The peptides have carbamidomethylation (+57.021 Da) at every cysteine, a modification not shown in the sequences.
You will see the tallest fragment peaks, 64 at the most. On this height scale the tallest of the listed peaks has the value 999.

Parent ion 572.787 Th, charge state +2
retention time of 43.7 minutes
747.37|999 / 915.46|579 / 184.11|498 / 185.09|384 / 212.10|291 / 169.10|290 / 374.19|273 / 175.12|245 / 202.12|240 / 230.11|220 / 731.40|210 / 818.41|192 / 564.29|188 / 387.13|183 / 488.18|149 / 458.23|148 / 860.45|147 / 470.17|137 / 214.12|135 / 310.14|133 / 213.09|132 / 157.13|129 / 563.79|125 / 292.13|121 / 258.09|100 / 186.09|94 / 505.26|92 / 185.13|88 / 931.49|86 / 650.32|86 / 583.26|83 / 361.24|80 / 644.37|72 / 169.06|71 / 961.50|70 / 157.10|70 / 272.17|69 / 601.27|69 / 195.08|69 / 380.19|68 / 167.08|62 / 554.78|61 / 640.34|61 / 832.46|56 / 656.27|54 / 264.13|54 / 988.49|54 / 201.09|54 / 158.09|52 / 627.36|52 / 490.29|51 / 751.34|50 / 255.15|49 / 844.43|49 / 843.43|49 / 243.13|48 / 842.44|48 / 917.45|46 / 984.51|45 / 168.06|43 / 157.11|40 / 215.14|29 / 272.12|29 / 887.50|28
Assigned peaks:
ion	m/z
y3	361.24
y4	490.29
y5	650.32
y6	747.37
y6 2+	374.19
y7	818.41
y8	915.46
y8 2+	458.23
b2	230.11
b2-H2O	212.10
b2-NH3	213.09
b3-NH3	310.14
b4-H2O	380.19
a2	202.12
parent-H2O 2+	563.79
int. PA	169.10
int. TI	215.14
int. PC	258.09
int. PCE	387.13
int. PCET	488.18
int. PCETI	601.27
int. PAPCET	656.27
Top candidate: QTPAPCETIK
Confidence: 99%
PTMs: only the fixed ones | Elemental formula: C48H81N13O17S | Source protein: UvrABC system protein A (uvrA, Q5LRB1) | Location: 691-700 | Protein's organism: Ruegeria pomeroyi | Measured neutral mass: 1143.559 Da | Stretches of unproven order: Q1-T2, T8-K10
Further peaks fit a co-eluting peptide: AAAAESGTTLPR [z=2] - y1 175.12, b3 214.12, y2 272.17, y6 644.37, y7 731.40, y8 860.45, y9 931.49

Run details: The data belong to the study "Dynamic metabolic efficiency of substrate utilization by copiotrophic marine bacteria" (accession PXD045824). Species listed for the study: Alteromonas macleodii and Ruegeria pomeroyi DSS-3. Conditions of this sample: strain: DSS-3; material: cells; medium: acetate. The peptides come from proteins digested with trypsin. The experiment used Orbitrap Fusion as its mass spectrometer.